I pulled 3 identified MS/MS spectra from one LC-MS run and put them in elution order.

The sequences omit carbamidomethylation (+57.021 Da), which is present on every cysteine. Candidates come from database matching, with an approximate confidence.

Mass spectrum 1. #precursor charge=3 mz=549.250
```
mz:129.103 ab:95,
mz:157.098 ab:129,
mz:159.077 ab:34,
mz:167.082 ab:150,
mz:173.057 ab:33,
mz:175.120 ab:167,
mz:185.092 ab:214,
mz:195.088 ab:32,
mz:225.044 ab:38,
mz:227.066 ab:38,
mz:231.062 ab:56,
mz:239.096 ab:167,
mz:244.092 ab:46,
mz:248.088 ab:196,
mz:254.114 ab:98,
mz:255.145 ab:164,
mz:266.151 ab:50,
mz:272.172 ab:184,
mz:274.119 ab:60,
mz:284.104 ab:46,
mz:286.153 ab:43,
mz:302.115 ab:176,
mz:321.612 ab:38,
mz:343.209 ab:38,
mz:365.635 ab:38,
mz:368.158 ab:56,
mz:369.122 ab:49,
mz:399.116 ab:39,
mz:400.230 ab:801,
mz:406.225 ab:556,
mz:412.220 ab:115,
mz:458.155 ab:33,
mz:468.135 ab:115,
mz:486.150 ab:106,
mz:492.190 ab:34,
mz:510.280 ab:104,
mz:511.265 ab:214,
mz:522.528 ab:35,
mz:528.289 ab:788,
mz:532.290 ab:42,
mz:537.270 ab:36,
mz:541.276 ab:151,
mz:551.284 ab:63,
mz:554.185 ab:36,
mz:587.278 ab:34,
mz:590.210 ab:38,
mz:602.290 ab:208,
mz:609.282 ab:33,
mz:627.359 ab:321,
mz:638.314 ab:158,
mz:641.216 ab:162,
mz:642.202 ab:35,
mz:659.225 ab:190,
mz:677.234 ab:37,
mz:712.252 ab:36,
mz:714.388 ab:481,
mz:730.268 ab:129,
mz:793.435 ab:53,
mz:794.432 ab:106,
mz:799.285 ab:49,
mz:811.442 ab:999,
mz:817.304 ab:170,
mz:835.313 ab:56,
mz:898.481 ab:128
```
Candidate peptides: {"QDDGSSSASPSVQGAPR": "90%"}
Calculated mass: 1644.7340 Da
Species: Homo sapiens
Fragment ions:
```
mz:129.103 ab:95 "n/a",
mz:157.098 ab:129 "internal-SP-28",
mz:159.077 ab:34 "internal-SA",
mz:167.082 ab:150 "internal-SP-18",
mz:173.057 ab:33 "internal-DG",
mz:175.120 ab:167 "y1",
mz:185.092 ab:214 "internal-SP",
mz:195.088 ab:32 "n/a",
mz:225.044 ab:38 "n/a",
mz:227.066 ab:38 "b2-17",
mz:231.062 ab:56 "internal-DD",
mz:239.096 ab:167 "n/a",
mz:244.092 ab:46 "b2",
mz:248.088 ab:196 "n/a",
mz:254.114 ab:98 "n/a",
mz:255.145 ab:164 "y2-17",
mz:266.151 ab:50 "n/a",
mz:272.172 ab:184 "y2",
mz:274.119 ab:60 "n/a",
mz:284.104 ab:46 "n/a",
mz:286.153 ab:43 "n/a",
mz:302.115 ab:176 "n/a",
mz:321.612 ab:38 "n/a",
mz:343.209 ab:38 "y3",
mz:365.635 ab:38 "n/a",
mz:368.158 ab:56 "n/a",
mz:369.122 ab:49 "n/a",
mz:399.116 ab:39 "b4-17",
mz:400.230 ab:801 "y4",
mz:406.225 ab:556 "y8^2",
mz:412.220 ab:115 "internal-PSVQ",
mz:458.155 ab:33 "n/a",
mz:468.135 ab:115 "n/a",
mz:486.150 ab:106 "b5-17",
mz:492.190 ab:34 "n/a",
mz:510.280 ab:104 "n/a",
mz:511.265 ab:214 "y5-17",
mz:522.528 ab:35 "n/a",
mz:528.289 ab:788 "y5",
mz:532.290 ab:42 "n/a",
mz:537.270 ab:36 "n/a",
mz:541.276 ab:151 "n/a",
mz:551.284 ab:63 "n/a",
mz:554.185 ab:36 "n/a",
mz:587.278 ab:34 "n/a",
mz:590.210 ab:38 "b6",
mz:602.290 ab:208 "n/a",
mz:609.282 ab:33 "n/a",
mz:627.359 ab:321 "y6",
mz:638.314 ab:158 "n/a",
mz:641.216 ab:162 "n/a",
mz:642.202 ab:35 "n/a",
mz:659.225 ab:190 "b7-18",
mz:677.234 ab:37 "b7",
mz:712.252 ab:36 "n/a",
mz:714.388 ab:481 "y7",
mz:730.268 ab:129 "b8-18",
mz:793.435 ab:53 "y8-18",
mz:794.432 ab:106 "n/a",
mz:799.285 ab:49 "n/a",
mz:811.442 ab:999 "y8",
mz:817.304 ab:170 "b9-18",
mz:835.313 ab:56 "b9",
mz:898.481 ab:128 "y9"
```

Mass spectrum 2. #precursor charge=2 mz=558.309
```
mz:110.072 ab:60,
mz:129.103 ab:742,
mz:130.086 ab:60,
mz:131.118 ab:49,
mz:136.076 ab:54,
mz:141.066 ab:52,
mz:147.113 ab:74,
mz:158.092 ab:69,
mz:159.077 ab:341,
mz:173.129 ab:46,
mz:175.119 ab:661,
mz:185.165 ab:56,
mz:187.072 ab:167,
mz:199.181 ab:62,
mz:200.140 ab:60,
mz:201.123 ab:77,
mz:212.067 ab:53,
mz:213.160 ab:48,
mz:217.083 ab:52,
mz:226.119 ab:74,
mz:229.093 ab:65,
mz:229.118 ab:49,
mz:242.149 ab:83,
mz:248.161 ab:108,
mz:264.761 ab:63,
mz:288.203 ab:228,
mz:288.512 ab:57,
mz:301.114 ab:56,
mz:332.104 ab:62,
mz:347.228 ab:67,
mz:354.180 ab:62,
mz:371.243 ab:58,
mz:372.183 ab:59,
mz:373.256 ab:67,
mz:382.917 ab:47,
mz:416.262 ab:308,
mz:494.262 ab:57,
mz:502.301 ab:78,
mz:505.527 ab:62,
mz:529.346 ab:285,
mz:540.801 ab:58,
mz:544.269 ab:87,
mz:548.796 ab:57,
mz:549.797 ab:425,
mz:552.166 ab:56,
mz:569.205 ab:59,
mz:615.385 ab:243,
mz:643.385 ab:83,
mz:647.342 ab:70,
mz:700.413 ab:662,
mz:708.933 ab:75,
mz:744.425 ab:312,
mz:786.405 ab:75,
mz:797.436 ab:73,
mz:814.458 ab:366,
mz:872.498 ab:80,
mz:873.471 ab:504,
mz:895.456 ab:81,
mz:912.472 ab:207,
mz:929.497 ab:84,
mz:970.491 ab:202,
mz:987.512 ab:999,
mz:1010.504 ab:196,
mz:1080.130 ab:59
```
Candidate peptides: {"KNQ(deam)ELEVVR": "98%"}
Calculated mass: 1114.5982 Da
Species: Homo sapiens
Fragment ions:
```
mz:110.072 ab:60 "n/a",
mz:129.103 ab:742 "n/a",
mz:130.086 ab:60 "n/a",
mz:131.118 ab:49 "n/a",
mz:136.076 ab:54 "n/a",
mz:141.066 ab:52 "n/a",
mz:147.113 ab:74 "n/a",
mz:158.092 ab:69 "y1-17",
mz:159.077 ab:341 "n/a",
mz:173.129 ab:46 "n/a",
mz:175.119 ab:661 "y1",
mz:185.165 ab:56 "n/a",
mz:187.072 ab:167 "n/a",
mz:199.181 ab:62 "n/a",
mz:200.140 ab:60 "n/a",
mz:201.123 ab:77 "n/a",
mz:212.067 ab:53 "n/a",
mz:213.160 ab:48 "n/a",
mz:217.083 ab:52 "n/a",
mz:226.119 ab:74 "b2-17",
mz:229.093 ab:65 "n/a",
mz:229.118 ab:49 "n/a",
mz:242.149 ab:83 "n/a",
mz:248.161 ab:108 "n/a",
mz:264.761 ab:63 "n/a",
mz:288.203 ab:228 "n/a",
mz:288.512 ab:57 "n/a",
mz:301.114 ab:56 "n/a",
mz:332.104 ab:62 "n/a",
mz:347.228 ab:67 "n/a",
mz:354.180 ab:62 "b3-18",
mz:371.243 ab:58 "n/a",
mz:372.183 ab:59 "b3",
mz:373.256 ab:67 "y3",
mz:382.917 ab:47 "n/a",
mz:416.262 ab:308 "n/a",
mz:494.262 ab:57 "y8^2",
mz:502.301 ab:78 "y4",
mz:505.527 ab:62 "n/a",
mz:529.346 ab:285 "n/a",
mz:540.801 ab:58 "n/a",
mz:544.269 ab:87 "n/a",
mz:548.796 ab:57 "n/a",
mz:549.797 ab:425 "parent-17^2",
mz:552.166 ab:56 "n/a",
mz:569.205 ab:59 "n/a",
mz:615.385 ab:243 "y5",
mz:643.385 ab:83 "n/a",
mz:647.342 ab:70 "n/a",
mz:700.413 ab:662 "n/a",
mz:708.933 ab:75 "n/a",
mz:744.425 ab:312 "y6",
mz:786.405 ab:75 "n/a",
mz:797.436 ab:73 "n/a",
mz:814.458 ab:366 "n/a",
mz:872.498 ab:80 "n/a",
mz:873.471 ab:504 "y7",
mz:895.456 ab:81 "n/a",
mz:912.472 ab:207 "n/a",
mz:929.497 ab:84 "n/a",
mz:970.491 ab:202 "y8-17",
mz:987.512 ab:999 "y8",
mz:1010.504 ab:196 "n/a",
mz:1080.130 ab:59 "n/a"
```

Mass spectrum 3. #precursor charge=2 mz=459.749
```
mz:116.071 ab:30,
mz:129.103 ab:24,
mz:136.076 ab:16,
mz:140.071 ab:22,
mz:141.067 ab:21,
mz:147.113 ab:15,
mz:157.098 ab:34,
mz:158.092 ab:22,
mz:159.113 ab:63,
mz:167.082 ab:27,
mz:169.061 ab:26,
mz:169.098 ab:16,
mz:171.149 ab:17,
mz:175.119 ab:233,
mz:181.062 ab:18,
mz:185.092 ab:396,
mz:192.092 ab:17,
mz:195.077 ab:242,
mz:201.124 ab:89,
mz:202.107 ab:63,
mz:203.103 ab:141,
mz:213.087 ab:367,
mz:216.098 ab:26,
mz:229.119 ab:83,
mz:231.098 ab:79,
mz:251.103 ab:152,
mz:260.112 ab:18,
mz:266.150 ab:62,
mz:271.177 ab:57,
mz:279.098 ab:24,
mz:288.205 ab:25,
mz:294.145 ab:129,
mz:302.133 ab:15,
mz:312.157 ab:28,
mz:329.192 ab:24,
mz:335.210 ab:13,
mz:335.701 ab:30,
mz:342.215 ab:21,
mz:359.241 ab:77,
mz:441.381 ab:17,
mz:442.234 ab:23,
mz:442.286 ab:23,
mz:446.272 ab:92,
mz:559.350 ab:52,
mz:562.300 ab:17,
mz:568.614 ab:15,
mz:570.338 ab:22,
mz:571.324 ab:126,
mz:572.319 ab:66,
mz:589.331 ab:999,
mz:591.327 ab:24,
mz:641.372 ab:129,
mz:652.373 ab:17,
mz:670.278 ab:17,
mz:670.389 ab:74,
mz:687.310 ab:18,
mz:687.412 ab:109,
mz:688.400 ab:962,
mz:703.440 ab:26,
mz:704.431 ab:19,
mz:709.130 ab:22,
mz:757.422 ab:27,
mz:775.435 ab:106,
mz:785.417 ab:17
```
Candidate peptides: {"(ac)-TSVETALR": "99%"}
Calculated mass: 917.4818 Da
Species: Homo sapiens
Fragment ions:
```
mz:116.071 ab:30 "a1",
mz:129.103 ab:24 "n/a",
mz:136.076 ab:16 "n/a",
mz:140.071 ab:22 "n/a",
mz:141.067 ab:21 "n/a",
mz:147.113 ab:15 "n/a",
mz:157.098 ab:34 "n/a",
mz:158.092 ab:22 "y1-17",
mz:159.113 ab:63 "n/a",
mz:167.082 ab:27 "n/a",
mz:169.061 ab:26 "n/a",
mz:169.098 ab:16 "n/a",
mz:171.149 ab:17 "n/a",
mz:175.119 ab:233 "y1",
mz:181.062 ab:18 "n/a",
mz:185.092 ab:396 "n/a",
mz:192.092 ab:17 "n/a",
mz:195.077 ab:242 "n/a",
mz:201.124 ab:89 "internal-VE-28",
mz:202.107 ab:63 "n/a",
mz:203.103 ab:141 "a2",
mz:213.087 ab:367 "b2-18",
mz:216.098 ab:26 "n/a",
mz:229.119 ab:83 "internal-VE",
mz:231.098 ab:79 "b2",
mz:251.103 ab:152 "n/a",
mz:260.112 ab:18 "n/a",
mz:266.150 ab:62 "n/a",
mz:271.177 ab:57 "y2-17",
mz:279.098 ab:24 "n/a",
mz:288.205 ab:25 "y2",
mz:294.145 ab:129 "n/a",
mz:302.133 ab:15 "internal-ETA",
mz:312.157 ab:28 "b3-18",
mz:329.192 ab:24 "n/a",
mz:335.210 ab:13 "n/a",
mz:335.701 ab:30 "y6-18^2",
mz:342.215 ab:21 "y3-17",
mz:359.241 ab:77 "y3",
mz:441.381 ab:17 "n/a",
mz:442.234 ab:23 "n/a",
mz:442.286 ab:23 "n/a",
mz:446.272 ab:92 "n/a",
mz:559.350 ab:52 "n/a",
mz:562.300 ab:17 "n/a",
mz:568.614 ab:15 "n/a",
mz:570.338 ab:22 "n/a",
mz:571.324 ab:126 "y5-18",
mz:572.319 ab:66 "n/a",
mz:589.331 ab:999 "y5",
mz:591.327 ab:24 "n/a",
mz:641.372 ab:129 "n/a",
mz:652.373 ab:17 "n/a",
mz:670.278 ab:17 "n/a",
mz:670.389 ab:74 "y6-18",
mz:687.310 ab:18 "n/a",
mz:687.412 ab:109 "n/a",
mz:688.400 ab:962 "y6",
mz:703.440 ab:26 "n/a",
mz:704.431 ab:19 "n/a",
mz:709.130 ab:22 "n/a",
mz:757.422 ab:27 "y7-18",
mz:775.435 ab:106 "y7",
mz:785.417 ab:17 "n/a"
```

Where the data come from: Species sampled: Homo sapiens. Protein cleavage by trypsin. The method of fragmentation was HCD.